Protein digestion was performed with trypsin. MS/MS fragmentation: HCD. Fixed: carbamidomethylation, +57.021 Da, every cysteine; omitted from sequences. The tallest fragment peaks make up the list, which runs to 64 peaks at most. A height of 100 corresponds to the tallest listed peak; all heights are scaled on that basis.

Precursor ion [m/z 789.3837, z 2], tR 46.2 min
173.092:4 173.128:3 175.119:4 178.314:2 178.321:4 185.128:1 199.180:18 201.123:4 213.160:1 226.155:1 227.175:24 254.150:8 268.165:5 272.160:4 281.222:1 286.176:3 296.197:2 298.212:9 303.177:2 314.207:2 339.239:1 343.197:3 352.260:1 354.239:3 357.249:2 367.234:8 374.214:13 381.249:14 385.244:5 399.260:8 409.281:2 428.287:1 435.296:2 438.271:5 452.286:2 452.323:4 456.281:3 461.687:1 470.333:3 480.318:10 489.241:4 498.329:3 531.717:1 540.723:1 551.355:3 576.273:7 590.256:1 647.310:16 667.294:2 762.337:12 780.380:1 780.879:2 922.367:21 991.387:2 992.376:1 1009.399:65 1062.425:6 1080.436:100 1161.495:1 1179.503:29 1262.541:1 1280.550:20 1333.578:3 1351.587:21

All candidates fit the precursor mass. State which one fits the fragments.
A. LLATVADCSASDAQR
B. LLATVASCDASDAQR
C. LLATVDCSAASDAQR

Best fit: B
b and y ion matches: 17 for A, 20 for B and 16 for C.

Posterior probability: 0.99
Interpreted peaks:
y10 1080.436
y9 1009.399
y11 1179.503
b2 227.175
y8 922.367
y13 1351.587
y12 1280.550
a2 199.180
y6 647.310
b4-H2O 381.249
y3 374.214
y7 762.337
b5-H2O 480.318
b3 298.212
internal ATV-H2O 254.150
b4 399.260
y5 576.273
y10-H2O 1062.425
internal LAT-H2O 268.165
internal LATV 385.244
internal ATV 272.160
y4 489.241
internal TV 201.123
y1 175.119
internal AT 173.092
internal TV-CO 173.128
b6-H2O 551.355
a5 470.333
internal ATVA 343.197
b5 498.329
internal LAT 286.176
y13-H2O 1333.578
y13-H2O^2+ 667.294
y9-H2O 991.387
prec-H2O^2+ iso1 780.879
y2 303.177
y9-NH3 992.376
y10-H2O^2+ 531.717
y11^2+ 590.256
y11-H2O 1161.495
y8^2+ 461.687
y12-H2O 1262.541
internal LA 185.128
y10^2+ 540.723
prec-H2O^2+ 780.380